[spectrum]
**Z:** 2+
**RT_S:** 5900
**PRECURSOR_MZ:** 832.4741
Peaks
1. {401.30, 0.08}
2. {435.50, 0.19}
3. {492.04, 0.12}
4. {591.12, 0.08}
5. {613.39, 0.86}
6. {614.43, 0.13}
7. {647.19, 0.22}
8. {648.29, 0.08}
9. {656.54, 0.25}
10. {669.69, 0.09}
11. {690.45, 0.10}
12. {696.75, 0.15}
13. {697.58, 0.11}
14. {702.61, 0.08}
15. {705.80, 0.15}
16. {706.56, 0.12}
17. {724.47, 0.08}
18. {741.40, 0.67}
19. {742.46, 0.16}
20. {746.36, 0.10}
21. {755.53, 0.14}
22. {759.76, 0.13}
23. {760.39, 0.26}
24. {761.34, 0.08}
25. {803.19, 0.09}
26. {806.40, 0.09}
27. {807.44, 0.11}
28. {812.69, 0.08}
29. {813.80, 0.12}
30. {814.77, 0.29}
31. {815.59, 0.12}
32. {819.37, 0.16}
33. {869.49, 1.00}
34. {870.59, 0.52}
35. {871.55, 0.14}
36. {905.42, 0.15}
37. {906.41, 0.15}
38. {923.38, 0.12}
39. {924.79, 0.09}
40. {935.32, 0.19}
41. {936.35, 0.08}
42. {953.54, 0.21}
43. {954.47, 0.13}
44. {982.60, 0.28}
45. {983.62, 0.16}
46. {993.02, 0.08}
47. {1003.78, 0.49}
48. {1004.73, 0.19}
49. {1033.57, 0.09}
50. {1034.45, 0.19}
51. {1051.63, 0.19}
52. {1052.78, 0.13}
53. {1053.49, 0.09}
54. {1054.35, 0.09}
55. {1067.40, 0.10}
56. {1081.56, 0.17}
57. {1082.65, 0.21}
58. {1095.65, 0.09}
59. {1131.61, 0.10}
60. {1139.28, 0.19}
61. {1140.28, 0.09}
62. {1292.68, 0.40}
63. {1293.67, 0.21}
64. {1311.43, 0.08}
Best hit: INGSPIELVQPDILR 99%
Modified residues: none
Molecular formula: C74H126N20O23
Theoretical neutral mass: 1662.9305 Da
Bond coverage: 7 of 14
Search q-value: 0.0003
Protein's organism: Pisum sativum
Neutral mass: 1662.934 Da
Stretches of unproven order: I1-G3, P5-I6, L8-V9, P11-D12, I13-R15
Peak labels: 401.30: y3, 613.39: y5, 614.43: y5 iso1, 690.45: y12++, 741.40: y6, 742.46: y6 iso1, 806.40: b8-H2O, 807.44: b8-NH3, 905.42: b9-H2O, 953.54: y8, 954.47: y8 iso1, 1033.57: b10-H2O, 1051.63: b10, 1052.78: b10 iso1, 1082.65: y9, 1131.61: b11-NH3, 1292.68: y11, 1293.67: y11 iso1

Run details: The sample under study is from Lathyrus oleraceus. The proteins had been digested by trypsin. Instrument: LTQ Orbitrap, CID. Fragment tolerance: 0.5 m/z.